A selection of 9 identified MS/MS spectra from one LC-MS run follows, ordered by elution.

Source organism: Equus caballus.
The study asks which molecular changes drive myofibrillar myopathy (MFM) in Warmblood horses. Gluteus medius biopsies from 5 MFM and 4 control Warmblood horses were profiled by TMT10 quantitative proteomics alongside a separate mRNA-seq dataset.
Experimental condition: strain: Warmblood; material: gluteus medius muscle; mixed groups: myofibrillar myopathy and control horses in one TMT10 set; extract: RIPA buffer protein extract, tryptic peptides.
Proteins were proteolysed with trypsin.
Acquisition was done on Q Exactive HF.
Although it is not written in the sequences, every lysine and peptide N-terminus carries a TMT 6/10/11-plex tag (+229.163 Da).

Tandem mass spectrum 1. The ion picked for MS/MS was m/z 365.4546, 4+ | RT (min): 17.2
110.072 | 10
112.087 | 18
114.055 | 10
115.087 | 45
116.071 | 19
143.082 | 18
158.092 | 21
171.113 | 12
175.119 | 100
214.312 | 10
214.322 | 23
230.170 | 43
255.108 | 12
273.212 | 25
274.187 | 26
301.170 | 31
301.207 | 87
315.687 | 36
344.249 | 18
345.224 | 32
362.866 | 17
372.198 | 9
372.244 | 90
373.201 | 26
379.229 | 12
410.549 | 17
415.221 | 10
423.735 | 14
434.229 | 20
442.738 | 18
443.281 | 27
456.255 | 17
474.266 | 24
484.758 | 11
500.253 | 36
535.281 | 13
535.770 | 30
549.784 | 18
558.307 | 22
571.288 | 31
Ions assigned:
175.119 y1
372.244 b2
301.207 b1
115.087 int AA-CO
230.170 intact tag
500.253 y8-NH3++
315.687 y5++
345.224 y3
571.288 y10-NH3++
301.170 y7+++
535.770 y9-NH3++
443.281 b3
274.187 y2
373.201 y6++
273.212 a1
474.266 y4
558.307 b4
158.092 y1-NH3
112.087 imm. R-NH3
143.082 int AA
344.249 a2
442.738 y7-NH3++
456.255 y4-H2O
535.281 y9-H2O++
171.113 int AV
484.758 b7-NH3++
415.221 b6++
372.198 b8+++
Candidates, best first:
1. AAADRDREAVR	99%

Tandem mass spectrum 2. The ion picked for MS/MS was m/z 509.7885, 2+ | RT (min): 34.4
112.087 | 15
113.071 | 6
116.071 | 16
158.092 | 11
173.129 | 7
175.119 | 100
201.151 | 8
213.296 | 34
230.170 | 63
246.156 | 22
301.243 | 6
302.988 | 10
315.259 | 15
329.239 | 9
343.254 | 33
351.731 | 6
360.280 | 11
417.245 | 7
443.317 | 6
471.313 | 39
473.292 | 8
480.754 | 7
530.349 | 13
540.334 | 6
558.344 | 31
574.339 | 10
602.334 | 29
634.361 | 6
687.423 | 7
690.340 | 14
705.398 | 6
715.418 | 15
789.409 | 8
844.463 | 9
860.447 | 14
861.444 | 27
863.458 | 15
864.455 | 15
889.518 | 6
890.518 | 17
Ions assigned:
175.119 y1
230.170 intact tag
602.334 b4
715.418 b5
112.087 imm. R-NH3
690.340 y6
158.092 y1-NH3
574.339 a4
844.463 b6
329.239 b1
473.292 b3
687.423 a5
417.245 y3
301.243 a1
Candidates, best first:
1. VGSEIER	85%

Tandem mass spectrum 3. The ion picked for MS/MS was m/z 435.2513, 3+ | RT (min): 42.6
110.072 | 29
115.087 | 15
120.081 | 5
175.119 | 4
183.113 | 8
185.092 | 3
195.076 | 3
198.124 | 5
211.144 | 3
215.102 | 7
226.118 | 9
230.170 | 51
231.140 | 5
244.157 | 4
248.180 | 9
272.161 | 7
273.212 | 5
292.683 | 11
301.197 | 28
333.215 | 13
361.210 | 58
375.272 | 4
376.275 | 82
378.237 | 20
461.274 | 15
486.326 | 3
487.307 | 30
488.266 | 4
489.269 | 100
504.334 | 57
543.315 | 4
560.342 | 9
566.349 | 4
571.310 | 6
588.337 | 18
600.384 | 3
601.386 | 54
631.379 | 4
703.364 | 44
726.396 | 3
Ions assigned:
489.269 b2
376.275 y1
361.210 b1
504.334 y2
601.386 y3
230.170 intact tag
703.364 b4
487.307 y2-NH3
301.197 y3++
588.337 b3
461.274 a2
333.215 a1
292.683 y3-NH3++
560.342 a3
226.118 int PQ
215.102 int VD
571.310 b3-NH3
198.124 int PQ-CO
244.157 y2-NH3++
486.326 y2-H2O
Candidates, best first:
1. MQVDPQK	90%

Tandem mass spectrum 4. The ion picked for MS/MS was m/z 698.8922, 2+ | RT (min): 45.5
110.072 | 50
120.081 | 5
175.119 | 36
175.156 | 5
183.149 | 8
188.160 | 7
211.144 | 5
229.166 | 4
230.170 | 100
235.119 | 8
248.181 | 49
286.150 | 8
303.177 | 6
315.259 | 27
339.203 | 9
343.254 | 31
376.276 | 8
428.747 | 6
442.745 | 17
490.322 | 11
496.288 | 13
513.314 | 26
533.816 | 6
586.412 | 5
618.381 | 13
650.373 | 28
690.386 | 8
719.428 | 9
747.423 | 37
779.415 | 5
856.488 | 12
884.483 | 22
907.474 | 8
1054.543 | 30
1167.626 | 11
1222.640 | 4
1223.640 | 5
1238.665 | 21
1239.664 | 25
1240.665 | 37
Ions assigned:
230.170 intact tag
110.072 imm. H
747.423 b4
175.119 y1
343.254 b1
1054.543 y8
650.373 y5
315.259 a1
513.314 y4
884.483 b5
442.745 b5++
496.288 y4-NH3
618.381 b3
856.488 a5
490.322 b2
719.428 a4
339.203 int PLQ
907.474 y7
690.386 precursor-NH3++
286.150 y2-NH3
183.149 int PL-CO
235.119 int HP
303.177 y2
779.415 y6
211.144 int PL
120.081 imm. F
Candidates, best first:
1. IFQEHPLQR	99%

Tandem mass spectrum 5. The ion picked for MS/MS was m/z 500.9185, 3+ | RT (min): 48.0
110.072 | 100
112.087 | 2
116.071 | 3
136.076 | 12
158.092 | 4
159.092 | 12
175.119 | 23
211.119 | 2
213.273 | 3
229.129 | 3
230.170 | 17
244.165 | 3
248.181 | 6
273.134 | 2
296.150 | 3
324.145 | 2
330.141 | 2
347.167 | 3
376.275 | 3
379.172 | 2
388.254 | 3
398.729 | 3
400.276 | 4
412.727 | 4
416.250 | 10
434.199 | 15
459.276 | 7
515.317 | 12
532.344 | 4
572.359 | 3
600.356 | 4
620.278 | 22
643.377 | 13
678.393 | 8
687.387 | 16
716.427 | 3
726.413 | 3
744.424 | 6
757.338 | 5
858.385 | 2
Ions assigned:
110.072 imm. H
175.119 y1
620.278 y5
230.170 intact tag
434.199 y4
643.377 b3
515.317 b2
159.092 imm. W
416.250 b1
744.424 b4
757.338 y6
158.092 y1-NH3
726.413 b4-H2O
347.167 y3
296.150 int HW-CO
716.427 a4
388.254 a1
330.141 y3-NH3
379.172 y6++
858.385 y7
112.087 imm. R-NH3
324.145 int HW
Candidates, best first:
1. WVQTHWSGDR	99%

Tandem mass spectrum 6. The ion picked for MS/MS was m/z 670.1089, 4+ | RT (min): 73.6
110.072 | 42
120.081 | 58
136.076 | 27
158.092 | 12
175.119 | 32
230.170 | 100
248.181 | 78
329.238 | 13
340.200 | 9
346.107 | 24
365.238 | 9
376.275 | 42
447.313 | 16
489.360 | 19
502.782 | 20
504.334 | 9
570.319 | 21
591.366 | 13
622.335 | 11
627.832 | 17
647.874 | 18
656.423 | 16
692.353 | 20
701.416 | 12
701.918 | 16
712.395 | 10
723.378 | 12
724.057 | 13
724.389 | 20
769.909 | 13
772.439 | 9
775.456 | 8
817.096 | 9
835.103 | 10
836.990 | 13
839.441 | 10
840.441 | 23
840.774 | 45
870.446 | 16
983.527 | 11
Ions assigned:
230.170 intact tag
120.081 imm. F
175.119 y1
136.076 imm. Y
570.319 y9++
724.389 b15+++ isotope
692.353 y11++
647.874 b8++
627.832 y10++
870.446 y7
724.057 b15+++
769.909 b10++
158.092 y1-NH3
723.378 y6
622.335 b4
983.527 y8
712.395 b9++
839.441 b11-NH3++
Candidates, best first:
1. TSFGSLKDEDRIFTNLYGR	99%

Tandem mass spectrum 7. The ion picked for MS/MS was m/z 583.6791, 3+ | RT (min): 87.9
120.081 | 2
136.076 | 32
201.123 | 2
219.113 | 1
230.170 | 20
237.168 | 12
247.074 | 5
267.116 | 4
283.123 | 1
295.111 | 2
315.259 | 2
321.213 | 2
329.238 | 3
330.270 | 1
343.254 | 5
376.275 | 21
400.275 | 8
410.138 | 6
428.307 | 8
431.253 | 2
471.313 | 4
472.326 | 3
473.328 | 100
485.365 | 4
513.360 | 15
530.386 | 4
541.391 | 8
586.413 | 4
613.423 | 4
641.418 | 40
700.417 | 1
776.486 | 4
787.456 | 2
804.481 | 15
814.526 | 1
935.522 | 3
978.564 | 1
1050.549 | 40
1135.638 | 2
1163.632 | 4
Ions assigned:
473.328 y2
641.418 b4
1050.549 b7
136.076 imm. Y
376.275 y1
230.170 intact tag
804.481 b5
513.360 b3
237.168 y2++
400.275 b2
410.138 int YMD
343.254 b1
247.074 int MD
586.413 y3
613.423 a4
267.116 int YM-CO
485.365 a3
1163.632 b8
776.486 a5
935.522 b6
787.456 b5-NH3
315.259 a1
295.111 int YM
1135.638 a8
814.526 y5
Candidates, best first:
1. LGLQYMDLIPK	99%

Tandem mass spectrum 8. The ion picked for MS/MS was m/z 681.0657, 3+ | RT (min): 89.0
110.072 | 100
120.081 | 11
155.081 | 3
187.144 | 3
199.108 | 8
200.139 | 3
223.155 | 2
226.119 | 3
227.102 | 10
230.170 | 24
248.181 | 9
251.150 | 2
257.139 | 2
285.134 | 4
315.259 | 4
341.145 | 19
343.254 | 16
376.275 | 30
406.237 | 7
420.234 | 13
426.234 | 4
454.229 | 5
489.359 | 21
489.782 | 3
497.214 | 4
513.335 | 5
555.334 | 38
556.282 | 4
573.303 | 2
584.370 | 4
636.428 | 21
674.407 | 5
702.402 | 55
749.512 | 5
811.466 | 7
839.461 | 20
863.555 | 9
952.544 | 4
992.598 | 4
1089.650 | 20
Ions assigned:
110.072 imm. H
702.402 b4
555.334 b3
376.275 y1
230.170 intact tag
489.359 y2
636.428 y3
839.461 b5
1089.650 y7
341.145 int PEN
343.254 b1
420.234 b5++
120.081 imm. F
227.102 int PE
863.555 y5
199.108 int PE-CO
811.466 a5
674.407 a4
749.512 y4
454.229 int IPEN
285.134 int FH
315.259 a1
952.544 b6
992.598 y6
497.214 int PDFH
223.155 int HI-CO
251.150 int HI
257.139 int FH-CO
Candidates, best first:
1. LPDFHIPENLFLK	99%

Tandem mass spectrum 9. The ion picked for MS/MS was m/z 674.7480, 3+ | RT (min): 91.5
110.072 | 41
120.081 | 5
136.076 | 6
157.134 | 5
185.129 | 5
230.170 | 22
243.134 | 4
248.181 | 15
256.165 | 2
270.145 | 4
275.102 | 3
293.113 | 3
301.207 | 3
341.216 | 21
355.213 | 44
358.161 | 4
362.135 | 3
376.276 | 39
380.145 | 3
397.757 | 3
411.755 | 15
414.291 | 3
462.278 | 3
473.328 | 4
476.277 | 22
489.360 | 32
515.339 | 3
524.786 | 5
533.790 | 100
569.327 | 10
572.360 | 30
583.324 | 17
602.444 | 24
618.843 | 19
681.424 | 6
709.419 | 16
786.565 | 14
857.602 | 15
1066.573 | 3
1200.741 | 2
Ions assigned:
533.790 b8++
355.213 b5++
110.072 imm. H
376.276 y1
489.360 y2
572.360 b4
602.444 y3
230.170 intact tag
476.277 b7++
618.843 b10++
583.324 b9++
709.419 b5
411.755 b6++
857.602 y6
786.565 y5
681.424 a5
524.786 b8-H2O++
157.134 int AL-CO
185.129 int AL
358.161 int LED
243.134 int LE
515.339 b3
1066.573 b8
414.291 b2
301.207 b1
256.165 int ALA
1200.741 y9
Candidates, best first:
1. ALTGHLEDVALALLK	99%